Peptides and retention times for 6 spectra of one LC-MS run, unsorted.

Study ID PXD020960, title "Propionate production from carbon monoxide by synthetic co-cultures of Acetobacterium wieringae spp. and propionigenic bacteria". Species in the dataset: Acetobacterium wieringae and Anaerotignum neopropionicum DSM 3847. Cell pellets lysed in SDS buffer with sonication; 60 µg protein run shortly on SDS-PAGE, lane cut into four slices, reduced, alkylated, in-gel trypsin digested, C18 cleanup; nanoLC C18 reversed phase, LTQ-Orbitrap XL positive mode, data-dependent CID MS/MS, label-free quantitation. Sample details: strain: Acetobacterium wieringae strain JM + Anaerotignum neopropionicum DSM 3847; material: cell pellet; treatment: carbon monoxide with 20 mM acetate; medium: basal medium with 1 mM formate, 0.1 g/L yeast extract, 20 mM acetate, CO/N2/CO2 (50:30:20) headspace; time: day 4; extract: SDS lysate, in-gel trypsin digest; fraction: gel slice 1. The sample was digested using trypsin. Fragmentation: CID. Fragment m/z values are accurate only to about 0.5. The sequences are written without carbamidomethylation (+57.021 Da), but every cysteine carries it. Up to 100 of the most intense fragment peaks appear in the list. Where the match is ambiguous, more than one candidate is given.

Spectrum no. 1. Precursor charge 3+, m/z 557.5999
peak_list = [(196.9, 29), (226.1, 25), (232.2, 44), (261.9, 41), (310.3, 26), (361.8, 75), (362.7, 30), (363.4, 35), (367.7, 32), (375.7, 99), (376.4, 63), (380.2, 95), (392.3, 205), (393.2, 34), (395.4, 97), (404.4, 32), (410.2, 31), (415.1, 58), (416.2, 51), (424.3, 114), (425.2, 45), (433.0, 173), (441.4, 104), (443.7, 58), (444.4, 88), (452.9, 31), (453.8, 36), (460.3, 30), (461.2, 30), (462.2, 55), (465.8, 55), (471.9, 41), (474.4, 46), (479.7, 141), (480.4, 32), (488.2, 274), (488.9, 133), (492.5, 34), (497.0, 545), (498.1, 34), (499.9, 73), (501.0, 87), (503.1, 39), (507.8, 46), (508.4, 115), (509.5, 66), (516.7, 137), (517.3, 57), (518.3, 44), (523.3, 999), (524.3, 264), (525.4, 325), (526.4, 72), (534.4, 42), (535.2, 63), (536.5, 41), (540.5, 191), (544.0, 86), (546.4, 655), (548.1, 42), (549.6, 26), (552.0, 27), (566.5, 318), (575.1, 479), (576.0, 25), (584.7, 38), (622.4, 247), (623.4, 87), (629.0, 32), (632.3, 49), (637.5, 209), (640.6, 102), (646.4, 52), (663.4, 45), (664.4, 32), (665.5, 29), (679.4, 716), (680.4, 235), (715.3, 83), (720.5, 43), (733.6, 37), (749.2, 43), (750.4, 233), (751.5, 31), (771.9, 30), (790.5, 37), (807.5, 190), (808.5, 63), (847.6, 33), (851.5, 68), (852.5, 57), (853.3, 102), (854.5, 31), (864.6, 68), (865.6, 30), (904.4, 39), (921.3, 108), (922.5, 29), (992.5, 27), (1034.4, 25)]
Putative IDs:
1. KNHQEINQGVMCGR - confident
Assignments:
- 523.3: y4
- 679.4: y6
- 497.0: b8²⁺
- 575.1: b10²⁺
- 525.4: b9²⁺
- 524.3: y4 13C
- 622.4: y5
- 680.4: y6 13C
- 750.4: b6
- 637.5: b5 or y11-H2O²⁺
- 392.3: y3
- 807.5: y7
- 433.0: b7²⁺
- 508.4: b4
- 921.3: y8
- 640.6: b11²⁺
- 375.7: b6²⁺
- 380.2: b3
- 623.4: y5 13C
- 715.3: y12²⁺
- 864.6: b7
- 808.5: y7 13C
- 232.2: y2
- 393.2: y3 13C
- 751.5: b6 13C
- 865.6: b7 13C
- 992.5: b8
RT (min): 12.3

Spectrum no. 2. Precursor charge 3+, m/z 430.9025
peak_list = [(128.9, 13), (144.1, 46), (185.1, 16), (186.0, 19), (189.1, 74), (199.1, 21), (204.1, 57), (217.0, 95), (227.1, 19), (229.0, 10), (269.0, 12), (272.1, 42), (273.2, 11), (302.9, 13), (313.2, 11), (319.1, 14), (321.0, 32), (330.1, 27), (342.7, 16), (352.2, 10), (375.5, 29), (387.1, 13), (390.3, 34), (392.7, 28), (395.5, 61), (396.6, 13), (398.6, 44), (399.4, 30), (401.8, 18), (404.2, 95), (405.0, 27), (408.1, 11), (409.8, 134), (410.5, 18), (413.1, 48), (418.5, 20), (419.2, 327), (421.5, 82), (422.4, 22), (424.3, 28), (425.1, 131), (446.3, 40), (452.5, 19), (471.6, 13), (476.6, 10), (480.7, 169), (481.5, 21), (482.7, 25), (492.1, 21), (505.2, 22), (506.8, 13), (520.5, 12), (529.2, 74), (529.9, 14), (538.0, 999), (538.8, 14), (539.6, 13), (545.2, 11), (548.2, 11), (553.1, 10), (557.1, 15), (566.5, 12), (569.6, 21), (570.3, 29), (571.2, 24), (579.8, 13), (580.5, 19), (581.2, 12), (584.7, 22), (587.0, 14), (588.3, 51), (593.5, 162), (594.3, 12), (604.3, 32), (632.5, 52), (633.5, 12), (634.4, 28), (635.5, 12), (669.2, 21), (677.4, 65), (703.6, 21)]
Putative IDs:
1. DTNGTVVVETKK - confident
Assignments:
- 538.0: y10²⁺
- 480.7: y9²⁺
- 425.1: p-H2O³⁺
- 217.0: b2
- 604.3: y5
- 505.2: y4
- 199.1: b2-H2O
RT (min): 11.1

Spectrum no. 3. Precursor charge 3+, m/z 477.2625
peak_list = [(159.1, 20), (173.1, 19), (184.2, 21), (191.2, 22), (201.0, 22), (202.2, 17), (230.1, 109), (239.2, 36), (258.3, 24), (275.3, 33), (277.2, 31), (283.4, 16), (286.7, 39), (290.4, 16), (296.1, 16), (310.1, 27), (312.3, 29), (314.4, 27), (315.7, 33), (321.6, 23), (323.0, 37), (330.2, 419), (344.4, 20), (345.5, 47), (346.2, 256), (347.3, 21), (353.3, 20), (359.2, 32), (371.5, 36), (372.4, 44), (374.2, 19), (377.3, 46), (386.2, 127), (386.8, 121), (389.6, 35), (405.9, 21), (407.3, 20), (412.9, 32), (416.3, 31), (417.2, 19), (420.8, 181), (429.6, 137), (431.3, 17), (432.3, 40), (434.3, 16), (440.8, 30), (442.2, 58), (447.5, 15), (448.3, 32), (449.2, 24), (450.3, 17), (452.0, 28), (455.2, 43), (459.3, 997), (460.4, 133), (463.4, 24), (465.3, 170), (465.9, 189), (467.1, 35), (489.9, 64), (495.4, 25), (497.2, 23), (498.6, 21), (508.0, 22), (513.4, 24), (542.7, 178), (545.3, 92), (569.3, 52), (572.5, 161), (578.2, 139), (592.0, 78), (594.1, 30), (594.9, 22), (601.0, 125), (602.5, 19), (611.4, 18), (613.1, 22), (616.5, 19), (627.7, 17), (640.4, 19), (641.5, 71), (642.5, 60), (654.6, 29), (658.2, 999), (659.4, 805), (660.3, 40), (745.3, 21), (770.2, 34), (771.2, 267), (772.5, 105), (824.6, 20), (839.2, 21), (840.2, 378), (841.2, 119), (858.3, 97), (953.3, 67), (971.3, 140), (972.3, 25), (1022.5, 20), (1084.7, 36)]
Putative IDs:
1. NDWEIISLIAQK - confident
Assignments:
- 658.2: b5
- 459.3: y4
- 330.2: y6²⁺
- 346.2: y3
- 420.8: b7-H2O²⁺
- 542.7: b9²⁺
- 572.5: y5
- 971.3: b8
- 578.2: b10²⁺
- 429.6: b7²⁺
- 460.4: y4 13C
- 386.2: b6²⁺
- 601.0: y10²⁺
- 386.8: y7²⁺
- 230.1: b2
- 772.5: y7
- 858.3: b7
- 545.3: b4
- 275.3: y2
- 416.3: b3
- 972.3: b8 13C
- 508.0: y9²⁺
RT (min): 47.5

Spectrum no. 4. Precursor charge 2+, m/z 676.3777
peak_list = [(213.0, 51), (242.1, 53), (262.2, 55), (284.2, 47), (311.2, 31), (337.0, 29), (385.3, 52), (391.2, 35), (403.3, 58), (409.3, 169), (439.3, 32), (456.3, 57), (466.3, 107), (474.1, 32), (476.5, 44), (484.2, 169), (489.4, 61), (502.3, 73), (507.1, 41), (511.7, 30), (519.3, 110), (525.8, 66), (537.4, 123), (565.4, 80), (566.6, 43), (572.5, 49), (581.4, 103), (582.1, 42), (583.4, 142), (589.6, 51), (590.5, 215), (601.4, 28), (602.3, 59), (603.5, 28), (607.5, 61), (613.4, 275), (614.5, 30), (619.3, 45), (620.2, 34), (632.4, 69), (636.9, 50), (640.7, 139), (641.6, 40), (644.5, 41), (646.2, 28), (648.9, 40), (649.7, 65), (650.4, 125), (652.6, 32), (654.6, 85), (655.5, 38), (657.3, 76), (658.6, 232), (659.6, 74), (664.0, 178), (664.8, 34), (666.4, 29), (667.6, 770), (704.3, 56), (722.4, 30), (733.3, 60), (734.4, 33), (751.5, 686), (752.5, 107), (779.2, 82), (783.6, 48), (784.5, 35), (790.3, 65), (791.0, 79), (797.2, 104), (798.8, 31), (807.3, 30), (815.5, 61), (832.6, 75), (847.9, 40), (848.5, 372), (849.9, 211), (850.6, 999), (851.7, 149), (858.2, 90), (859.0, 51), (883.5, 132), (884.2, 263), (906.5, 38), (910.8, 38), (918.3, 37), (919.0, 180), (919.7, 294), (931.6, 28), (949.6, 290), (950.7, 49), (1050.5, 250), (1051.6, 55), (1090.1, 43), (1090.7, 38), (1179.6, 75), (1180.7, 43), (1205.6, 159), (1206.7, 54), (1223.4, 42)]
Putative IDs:
1. ATETVVTLKFDK - confident
Assignments:
- 850.6: y7
- 667.6: p-H2O²⁺
- 751.5: y6
- 949.6: y8
- 1050.5: y9
- 590.5: y10²⁺
- 409.3: y3
- 484.2: b5-H2O
- 1205.6: b11
- 851.7: y7 13C
- 583.4: b6-H2O
- 650.4: y5
- 537.4: y4
- 519.3: y4-H2O
- 466.3: y8-H2O²⁺
- 752.5: y6 13C
- 581.4: y10-H2O²⁺
- 832.6: y7-H2O
- 502.3: b5
- 815.5: b8
- 403.3: b4
- 262.2: y2
- 1051.6: y9 13C
- 1206.7: b11 13C
- 950.7: y8 13C
- 284.2: b3-H2O
- 1090.7: b10
- 391.2: y3-H2O
- 601.4: b6
- 931.6: y8-H2O
RT (min): 25.4

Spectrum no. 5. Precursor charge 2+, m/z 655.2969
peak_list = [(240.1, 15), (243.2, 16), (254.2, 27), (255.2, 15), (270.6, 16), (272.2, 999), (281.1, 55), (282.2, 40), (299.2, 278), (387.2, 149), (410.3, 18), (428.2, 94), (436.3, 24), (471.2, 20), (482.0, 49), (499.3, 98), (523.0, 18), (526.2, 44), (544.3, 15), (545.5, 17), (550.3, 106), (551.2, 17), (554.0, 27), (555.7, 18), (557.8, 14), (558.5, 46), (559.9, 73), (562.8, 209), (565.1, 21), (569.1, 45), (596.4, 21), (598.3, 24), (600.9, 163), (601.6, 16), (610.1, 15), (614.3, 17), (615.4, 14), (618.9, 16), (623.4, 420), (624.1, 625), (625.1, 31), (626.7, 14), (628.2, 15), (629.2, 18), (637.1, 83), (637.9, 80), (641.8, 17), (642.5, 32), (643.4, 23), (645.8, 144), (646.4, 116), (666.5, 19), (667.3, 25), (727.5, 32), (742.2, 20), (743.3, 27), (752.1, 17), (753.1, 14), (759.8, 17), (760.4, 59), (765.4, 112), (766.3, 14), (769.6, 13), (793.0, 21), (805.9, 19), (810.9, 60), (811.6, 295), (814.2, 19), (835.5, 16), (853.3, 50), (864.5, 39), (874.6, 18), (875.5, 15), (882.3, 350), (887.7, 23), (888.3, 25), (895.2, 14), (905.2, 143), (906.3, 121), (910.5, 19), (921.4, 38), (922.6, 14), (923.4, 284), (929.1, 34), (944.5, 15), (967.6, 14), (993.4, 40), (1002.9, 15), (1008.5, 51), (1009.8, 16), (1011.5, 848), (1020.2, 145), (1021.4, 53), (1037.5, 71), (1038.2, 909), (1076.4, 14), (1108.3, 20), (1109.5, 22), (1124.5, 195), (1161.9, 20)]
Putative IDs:
1. NAIEACTYDPR - confident
Assignments:
- 272.2: y2
- 1011.5: y8
- 882.3: y7
- 923.4: b8
- 299.2: b3
- 562.8: y9²⁺
- 1124.5: y9
- 387.2: y3
- 646.4: p-H2O²⁺
- 550.3: y4
- 499.3: b5
- 428.2: b4
- 760.4: b7
- 281.1: b3-H2O
- 993.4: y8-H2O
- 254.2: y2-H2O
- 743.3: b7-NH3
- 598.3: y10²⁺
- 551.2: y4 13C
RT (min): 17.9

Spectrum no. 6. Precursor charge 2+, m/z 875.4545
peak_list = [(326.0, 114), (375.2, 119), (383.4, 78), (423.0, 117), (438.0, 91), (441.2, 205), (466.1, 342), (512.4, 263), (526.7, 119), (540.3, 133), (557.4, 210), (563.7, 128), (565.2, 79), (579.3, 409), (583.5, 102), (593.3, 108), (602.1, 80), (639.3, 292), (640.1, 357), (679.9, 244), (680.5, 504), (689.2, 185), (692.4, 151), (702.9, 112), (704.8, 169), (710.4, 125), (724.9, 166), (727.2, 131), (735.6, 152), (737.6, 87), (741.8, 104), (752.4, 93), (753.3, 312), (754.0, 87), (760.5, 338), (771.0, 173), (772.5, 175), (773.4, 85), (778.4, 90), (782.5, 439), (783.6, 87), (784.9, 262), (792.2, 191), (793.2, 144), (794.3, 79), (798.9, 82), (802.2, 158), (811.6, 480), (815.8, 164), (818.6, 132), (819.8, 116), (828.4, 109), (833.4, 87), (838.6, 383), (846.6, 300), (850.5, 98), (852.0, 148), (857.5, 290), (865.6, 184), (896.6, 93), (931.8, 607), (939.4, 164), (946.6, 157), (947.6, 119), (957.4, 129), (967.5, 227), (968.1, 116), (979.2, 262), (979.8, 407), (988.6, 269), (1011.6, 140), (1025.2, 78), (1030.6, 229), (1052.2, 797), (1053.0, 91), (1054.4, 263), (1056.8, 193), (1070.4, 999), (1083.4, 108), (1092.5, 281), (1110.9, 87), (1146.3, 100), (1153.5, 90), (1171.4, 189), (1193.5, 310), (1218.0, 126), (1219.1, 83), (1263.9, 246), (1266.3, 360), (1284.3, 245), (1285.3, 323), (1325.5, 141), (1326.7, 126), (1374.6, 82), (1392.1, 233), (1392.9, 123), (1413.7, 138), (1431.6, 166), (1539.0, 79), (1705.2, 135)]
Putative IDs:
1. DLEQATIDAITLFGDK - confident
Assignments:
- 1070.4: b10
- 680.5: y6
- 579.3: y5
- 640.1: b6-H2O
- 466.1: y4
- 753.3: b7-H2O
- 1193.5: y11
- 1092.5: y10
- 1171.4: b11
- 1431.6: b13
- 939.4: b9-H2O
- 1413.7: b13-H2O
- 957.4: b9
- 1153.5: b11-H2O
- 1374.6: y13-H2O
RT (min): 55.5